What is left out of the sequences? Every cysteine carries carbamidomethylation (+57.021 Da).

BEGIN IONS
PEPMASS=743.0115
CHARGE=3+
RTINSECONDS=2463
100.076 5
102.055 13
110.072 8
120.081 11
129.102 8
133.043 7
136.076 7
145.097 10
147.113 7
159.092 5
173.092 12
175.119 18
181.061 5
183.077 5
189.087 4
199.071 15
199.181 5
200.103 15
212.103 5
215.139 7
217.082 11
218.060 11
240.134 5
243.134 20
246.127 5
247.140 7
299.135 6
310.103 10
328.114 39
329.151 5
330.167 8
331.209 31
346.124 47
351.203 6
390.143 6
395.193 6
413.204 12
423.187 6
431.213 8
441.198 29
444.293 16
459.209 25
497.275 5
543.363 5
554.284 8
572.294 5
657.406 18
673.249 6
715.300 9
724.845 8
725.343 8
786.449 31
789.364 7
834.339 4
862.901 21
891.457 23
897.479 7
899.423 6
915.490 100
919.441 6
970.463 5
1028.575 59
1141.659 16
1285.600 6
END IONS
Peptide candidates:
* ATGCIFEYDAAHPEGSGIGFK | 0.90
Theoretical neutral mass: 2226.0052 Da | Mass error: +3.4 ppm | Share of listed intensity explained: 21% | Bond coverage: 8 of 20 | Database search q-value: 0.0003 | Stretches of unproven order: A1-T2, G3-C4, Y8-H12, P13-I18, G19-F20
Peaks accounted for:
m/z 147.113: y1
m/z 351.203: y3
m/z 891.457: y9
m/z 724.845: y14++
m/z 789.364: y15++
m/z 862.901: y16++
m/z 919.441: y17++
m/z 173.092: b2
m/z 390.143: b4
m/z 129.102: y1-H2O
m/z 212.103: b3-H2O
m/z 145.097: a2
m/z 102.055: immonium E
m/z 110.072: immonium H
m/z 120.081: immonium F
m/z 133.043: immonium C(cam)
m/z 136.076: immonium Y
m/z 725.343: y14++ isotope

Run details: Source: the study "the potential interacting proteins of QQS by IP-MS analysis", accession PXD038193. Sample: Arabidopsis thaliana. Digest: trypsin. Spectra were acquired by HCD fragmentation; the instrument was LTQ.